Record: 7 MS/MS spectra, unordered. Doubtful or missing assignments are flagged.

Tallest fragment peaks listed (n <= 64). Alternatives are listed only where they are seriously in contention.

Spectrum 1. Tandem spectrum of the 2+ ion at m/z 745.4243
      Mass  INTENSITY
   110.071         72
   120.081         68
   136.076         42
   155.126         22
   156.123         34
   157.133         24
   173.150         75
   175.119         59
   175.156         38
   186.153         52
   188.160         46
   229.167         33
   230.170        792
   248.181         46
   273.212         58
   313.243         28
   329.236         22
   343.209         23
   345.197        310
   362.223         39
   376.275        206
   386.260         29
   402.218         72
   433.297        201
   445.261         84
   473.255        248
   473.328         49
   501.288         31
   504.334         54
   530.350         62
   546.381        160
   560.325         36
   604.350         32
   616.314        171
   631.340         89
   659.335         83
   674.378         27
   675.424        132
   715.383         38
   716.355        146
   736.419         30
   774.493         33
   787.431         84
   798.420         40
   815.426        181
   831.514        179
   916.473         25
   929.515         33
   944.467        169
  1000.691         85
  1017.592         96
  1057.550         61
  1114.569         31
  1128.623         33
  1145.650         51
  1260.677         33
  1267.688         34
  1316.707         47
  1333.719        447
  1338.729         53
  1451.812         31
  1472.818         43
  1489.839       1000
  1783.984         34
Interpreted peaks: 376.275 -> y1, 433.297 -> y2, 546.381 -> y3, 675.424 -> y4, 774.493 -> y5, 831.514 -> y6, 1017.592 -> y7, 1145.650 -> y8, 345.197 -> b1, 473.255 -> b2, 659.335 -> b3, 716.355 -> b4, 815.426 -> b5, 944.467 -> b6, 1057.550 -> b7, 1114.569 -> b8, 1128.623 -> y8-NH3, 445.261 -> a2, 631.340 -> a3, 787.431 -> a5, 916.473 -> a6, 736.419 -> p-H2O++, 1489.839 -> p, 230.170 -> whole tag
Likeliest peptide: [+229.1629]-DQWGVELGK[+229.1629]
Posterior probability: 99%
Explained intensity: 66%
Protein match: Glucose-6-phosphate isomerase (GPI, P06744)
Position in protein: 511-519
Species: Homo sapiens
Residues the ladder does not order: none

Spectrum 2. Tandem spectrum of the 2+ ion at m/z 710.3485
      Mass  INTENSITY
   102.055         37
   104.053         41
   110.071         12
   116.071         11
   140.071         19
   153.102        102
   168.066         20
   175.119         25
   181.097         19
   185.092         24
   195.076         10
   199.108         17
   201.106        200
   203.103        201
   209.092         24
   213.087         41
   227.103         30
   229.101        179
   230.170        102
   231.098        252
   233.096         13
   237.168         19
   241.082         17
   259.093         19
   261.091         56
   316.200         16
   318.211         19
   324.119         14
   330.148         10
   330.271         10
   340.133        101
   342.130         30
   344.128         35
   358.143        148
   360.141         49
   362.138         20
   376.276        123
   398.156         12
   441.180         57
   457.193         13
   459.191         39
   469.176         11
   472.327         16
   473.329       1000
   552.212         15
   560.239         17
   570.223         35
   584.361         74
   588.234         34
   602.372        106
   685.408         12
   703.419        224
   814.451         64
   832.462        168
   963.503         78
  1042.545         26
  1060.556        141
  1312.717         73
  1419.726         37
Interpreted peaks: 376.276 -> y1, 473.329 -> y2, 602.372 -> y3, 703.419 -> y4, 832.462 -> y5, 963.503 -> y6, 1060.556 -> y7, 231.098 -> b2, 360.141 -> b3, 457.193 -> b4, 588.234 -> b5, 584.361 -> y3-H2O, 685.408 -> y4-H2O, 814.451 -> y5-H2O, 1042.545 -> y7-H2O, 213.087 -> b2-H2O, 342.130 -> b3-H2O, 570.223 -> b5-H2O, 203.103 -> a2, 560.239 -> a5, 199.108 -> EP-CO internal, 201.106 -> PM-CO internal, 209.092 -> EP-H2O internal, 227.103 -> EP internal, 229.101 -> PM internal, 233.096 -> ME-CO internal, 241.082 -> EE-H2O internal, 259.093 -> EE internal, 261.091 -> ME internal, 340.133 -> EPM-H2O internal, 344.128 -> MET-H2O internal, 358.143 -> EPM internal, 362.138 -> MET internal, 459.191 -> PMET internal, 102.055 -> immonium E, 104.053 -> immonium M, 230.170 -> whole tag
Likeliest peptide: TEEPMETEPK[+229.1629]
Posterior probability: 99%
Explained intensity: 87%
Protein match: Chromodomain-helicase-DNA-binding protein 4 (CHD4, Q14839)
Position in protein: 1627-1636
Species: Homo sapiens
Residues the ladder does not order: T1-E2

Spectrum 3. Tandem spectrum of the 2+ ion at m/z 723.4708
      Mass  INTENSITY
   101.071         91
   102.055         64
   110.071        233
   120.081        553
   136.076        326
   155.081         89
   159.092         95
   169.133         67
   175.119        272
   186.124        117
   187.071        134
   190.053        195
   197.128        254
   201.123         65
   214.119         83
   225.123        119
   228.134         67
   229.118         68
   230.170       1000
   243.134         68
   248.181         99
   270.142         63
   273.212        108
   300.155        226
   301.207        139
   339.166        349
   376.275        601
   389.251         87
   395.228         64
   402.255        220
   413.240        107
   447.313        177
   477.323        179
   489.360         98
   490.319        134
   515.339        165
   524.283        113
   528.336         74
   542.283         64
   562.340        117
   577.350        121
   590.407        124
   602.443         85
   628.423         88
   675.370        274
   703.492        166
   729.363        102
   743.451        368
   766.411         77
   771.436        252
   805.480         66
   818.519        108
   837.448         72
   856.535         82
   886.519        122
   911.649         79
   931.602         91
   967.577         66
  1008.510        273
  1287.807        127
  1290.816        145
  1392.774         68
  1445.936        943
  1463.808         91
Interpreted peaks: 376.275 -> y1, 477.323 -> y2, 590.407 -> y3, 703.492 -> y4, 818.519 -> y5, 931.602 -> y6, 301.207 -> b1, 402.255 -> b2, 515.339 -> b3, 628.423 -> b4, 743.451 -> b5, 856.535 -> b6, 273.212 -> a1, 1445.936 -> p, 230.170 -> whole tag
Likeliest peptide: [+229.1629]-ATIIDILTK[+229.1629]
Posterior probability: 99%
Explained intensity: 39%
Protein match: Annexin A1 (ANXA1, P04083)
Position in protein: 63-71
Species: Homo sapiens
Residues the ladder does not order: none

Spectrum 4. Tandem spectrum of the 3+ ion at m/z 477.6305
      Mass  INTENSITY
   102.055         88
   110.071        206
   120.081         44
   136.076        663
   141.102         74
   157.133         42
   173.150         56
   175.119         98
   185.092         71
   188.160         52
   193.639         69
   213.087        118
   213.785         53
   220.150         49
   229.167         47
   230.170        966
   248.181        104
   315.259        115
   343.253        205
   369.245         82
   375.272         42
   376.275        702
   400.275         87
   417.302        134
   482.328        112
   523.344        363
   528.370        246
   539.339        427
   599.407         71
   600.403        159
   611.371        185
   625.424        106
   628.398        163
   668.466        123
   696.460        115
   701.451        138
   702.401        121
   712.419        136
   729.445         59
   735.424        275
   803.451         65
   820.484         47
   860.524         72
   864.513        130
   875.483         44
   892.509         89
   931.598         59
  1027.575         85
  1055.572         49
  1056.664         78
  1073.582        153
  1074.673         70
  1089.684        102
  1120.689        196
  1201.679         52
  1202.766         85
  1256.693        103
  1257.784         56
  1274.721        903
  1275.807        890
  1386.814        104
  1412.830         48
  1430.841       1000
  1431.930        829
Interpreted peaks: 376.275 -> y1, 523.344 -> y2, 735.424 -> y4, 528.370 -> b3, 625.424 -> b4, 696.460 -> b5, 668.466 -> a5, 120.081 -> immonium F, 230.170 -> whole tag
Likeliest peptide: IGK[+229.1629]PAPDFK[+229.1629]
Posterior probability: 99%
Explained intensity: 24%
Protein match: Peroxiredoxin-2 (PRDX2, P32119)
Position in protein: 8-16
Species: Homo sapiens
Residues the ladder does not order: I1-K3, P6-D7

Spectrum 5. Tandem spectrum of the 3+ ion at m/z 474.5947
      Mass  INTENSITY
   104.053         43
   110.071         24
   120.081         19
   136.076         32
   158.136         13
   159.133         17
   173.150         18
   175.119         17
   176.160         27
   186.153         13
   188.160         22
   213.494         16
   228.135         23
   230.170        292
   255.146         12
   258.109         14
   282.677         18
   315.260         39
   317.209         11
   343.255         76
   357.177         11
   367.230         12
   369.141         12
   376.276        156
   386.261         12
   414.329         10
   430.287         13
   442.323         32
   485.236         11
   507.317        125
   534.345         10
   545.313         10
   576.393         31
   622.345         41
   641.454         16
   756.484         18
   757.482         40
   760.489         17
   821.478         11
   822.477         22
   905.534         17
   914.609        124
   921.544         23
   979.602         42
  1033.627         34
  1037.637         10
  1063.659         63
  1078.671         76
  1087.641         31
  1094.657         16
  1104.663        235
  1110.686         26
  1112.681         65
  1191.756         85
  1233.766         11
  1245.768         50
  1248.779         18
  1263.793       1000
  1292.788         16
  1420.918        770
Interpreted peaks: 376.276 -> y1, 576.393 -> y3, 228.135 -> b2, 357.177 -> b3, 485.236 -> b4, 104.053 -> immonium M, 230.170 -> whole tag
Likeliest peptide: VQEQVMMTVK[+229.1629]
Posterior probability: 60%

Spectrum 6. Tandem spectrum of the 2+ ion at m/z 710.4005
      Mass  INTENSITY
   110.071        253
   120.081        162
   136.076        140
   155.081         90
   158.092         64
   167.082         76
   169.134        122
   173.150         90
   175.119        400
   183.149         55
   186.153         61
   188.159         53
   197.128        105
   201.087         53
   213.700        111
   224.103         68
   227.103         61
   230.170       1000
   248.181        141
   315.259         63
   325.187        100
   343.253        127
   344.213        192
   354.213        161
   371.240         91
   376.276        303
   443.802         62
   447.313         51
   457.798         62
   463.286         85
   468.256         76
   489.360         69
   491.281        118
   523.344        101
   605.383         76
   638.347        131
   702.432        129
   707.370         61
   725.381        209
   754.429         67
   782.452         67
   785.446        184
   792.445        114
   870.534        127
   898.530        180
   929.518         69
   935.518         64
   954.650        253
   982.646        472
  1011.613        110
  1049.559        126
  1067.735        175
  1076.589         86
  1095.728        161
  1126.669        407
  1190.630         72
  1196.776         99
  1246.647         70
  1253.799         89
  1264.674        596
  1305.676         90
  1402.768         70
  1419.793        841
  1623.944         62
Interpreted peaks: 175.119 -> y1, 371.240 -> y3, 782.452 -> y7, 929.518 -> y8, 1076.589 -> y9, 344.213 -> b1, 491.281 -> b2, 638.347 -> b3, 725.381 -> b4, 935.518 -> b6, 1049.559 -> b7, 158.092 -> y1-NH3, 354.213 -> y3-NH3, 468.256 -> y4-NH3, 707.370 -> b4-H2O, 463.286 -> a2, 1419.793 -> p, 325.187 -> PLN internal, 120.081 -> immonium F, 230.170 -> whole tag
Likeliest peptide: [+229.1629]-NFFSPLNPVR
Posterior probability: 99%
Explained intensity: 41%
Residues the ladder does not order: P5-L6, P8-V9

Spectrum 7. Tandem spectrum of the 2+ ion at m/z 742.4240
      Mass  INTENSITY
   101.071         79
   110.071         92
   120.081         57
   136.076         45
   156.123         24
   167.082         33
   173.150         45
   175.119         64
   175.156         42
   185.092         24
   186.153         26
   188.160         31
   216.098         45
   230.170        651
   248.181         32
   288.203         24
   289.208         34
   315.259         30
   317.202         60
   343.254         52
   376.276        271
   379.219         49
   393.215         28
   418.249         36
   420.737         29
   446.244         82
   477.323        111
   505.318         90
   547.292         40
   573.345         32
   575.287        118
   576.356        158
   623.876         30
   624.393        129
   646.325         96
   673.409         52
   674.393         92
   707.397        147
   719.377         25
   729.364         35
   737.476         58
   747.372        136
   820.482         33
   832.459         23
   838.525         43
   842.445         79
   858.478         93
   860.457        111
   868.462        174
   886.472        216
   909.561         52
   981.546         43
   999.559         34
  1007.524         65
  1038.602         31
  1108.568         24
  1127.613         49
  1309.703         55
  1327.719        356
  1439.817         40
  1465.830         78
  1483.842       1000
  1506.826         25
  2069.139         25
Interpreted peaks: 376.276 -> y1, 477.323 -> y2, 624.393 -> y3, 737.476 -> y4, 838.525 -> y5, 909.561 -> y6, 1038.602 -> y7, 317.202 -> b1, 446.244 -> b2, 575.287 -> b3, 646.325 -> b4, 747.372 -> b5, 860.457 -> b6, 1007.524 -> b7, 1108.568 -> b8, 729.364 -> b5-H2O, 842.445 -> b6-H2O, 289.208 -> a1, 418.249 -> a2, 547.292 -> a3, 719.377 -> a5, 832.459 -> a6, 1483.842 -> p, 120.081 -> immonium F, 230.170 -> whole tag
Likeliest peptide: [+229.1629]-SEEATLFTK[+229.1629]
Posterior probability: 99%
Explained intensity: 56%
Protein match: Staphylococcal nuclease domain-containing protein 1 (SND1, Q7KZF4)
Position in protein: 578-586
Species: Homo sapiens
Residues the ladder does not order: none

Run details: The biological material was derived from Homo sapiens. The protease here was trypsin. Instrument used: Q Exactive HF-X. The software merged each recognised isotope cluster into one peak at charge 1.